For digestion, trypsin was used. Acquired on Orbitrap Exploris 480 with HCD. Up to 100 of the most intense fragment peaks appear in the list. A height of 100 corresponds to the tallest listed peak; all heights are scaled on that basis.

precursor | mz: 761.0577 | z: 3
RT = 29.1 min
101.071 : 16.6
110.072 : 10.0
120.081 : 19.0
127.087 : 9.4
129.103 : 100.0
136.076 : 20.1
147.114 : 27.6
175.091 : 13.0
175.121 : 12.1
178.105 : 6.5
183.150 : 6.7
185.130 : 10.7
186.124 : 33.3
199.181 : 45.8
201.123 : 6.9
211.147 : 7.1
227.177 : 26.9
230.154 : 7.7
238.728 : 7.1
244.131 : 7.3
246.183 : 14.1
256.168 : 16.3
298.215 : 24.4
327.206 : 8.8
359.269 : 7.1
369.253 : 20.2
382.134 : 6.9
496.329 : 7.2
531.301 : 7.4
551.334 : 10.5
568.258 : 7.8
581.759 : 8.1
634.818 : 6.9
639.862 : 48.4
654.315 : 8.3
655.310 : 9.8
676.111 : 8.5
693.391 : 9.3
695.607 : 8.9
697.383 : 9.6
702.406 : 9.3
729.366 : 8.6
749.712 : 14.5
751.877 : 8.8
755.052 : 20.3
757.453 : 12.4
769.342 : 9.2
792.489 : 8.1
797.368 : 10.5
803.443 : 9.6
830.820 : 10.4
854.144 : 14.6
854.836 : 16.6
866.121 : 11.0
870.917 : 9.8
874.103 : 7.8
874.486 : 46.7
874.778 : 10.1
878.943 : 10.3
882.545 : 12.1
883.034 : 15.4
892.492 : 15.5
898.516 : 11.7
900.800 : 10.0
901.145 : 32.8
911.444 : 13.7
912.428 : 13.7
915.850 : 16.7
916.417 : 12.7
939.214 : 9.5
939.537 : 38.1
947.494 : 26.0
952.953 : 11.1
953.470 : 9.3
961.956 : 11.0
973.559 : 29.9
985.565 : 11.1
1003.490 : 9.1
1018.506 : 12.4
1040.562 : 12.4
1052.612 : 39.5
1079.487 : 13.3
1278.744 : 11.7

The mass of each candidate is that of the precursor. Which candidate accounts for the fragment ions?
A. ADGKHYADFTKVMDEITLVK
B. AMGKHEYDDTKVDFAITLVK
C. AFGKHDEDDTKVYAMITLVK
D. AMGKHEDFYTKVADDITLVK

D
Matched b and y ions by option: 6 for A, 9 for B, 6 for C and 15 for D.

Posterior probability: 99%
Explained peaks:
| m/z | ion |
|---|---|
| 110.07 | immonium H |
| 120.08 | immonium F |
| 129.10 | y1-H2O |
| 136.08 | immonium Y |
| 147.11 | y1 |
| 175.09 | a2 |
| 246.18 | y2 |
| 359.27 | y3 |
| 551.33 | y10^2 |
| 581.76 | b10-H2O^2 |
| 654.32 | b6 |
| 755.05 | precursor-H2O^3 |
| 769.34 | b7 |
| 797.37 | b14^2 |
| 803.44 | y7 |
| 874.49 | y8 |
| 878.94 | y15^2 |
| 911.44 | b16^2 |
| 916.42 | b8 |
| 947.49 | y16^2 |
| 952.95 | b17-H2O^2 |
| 961.96 | b17^2 |
| 973.56 | y9 |
| 1018.51 | b18^2 |
| 1079.49 | b9 |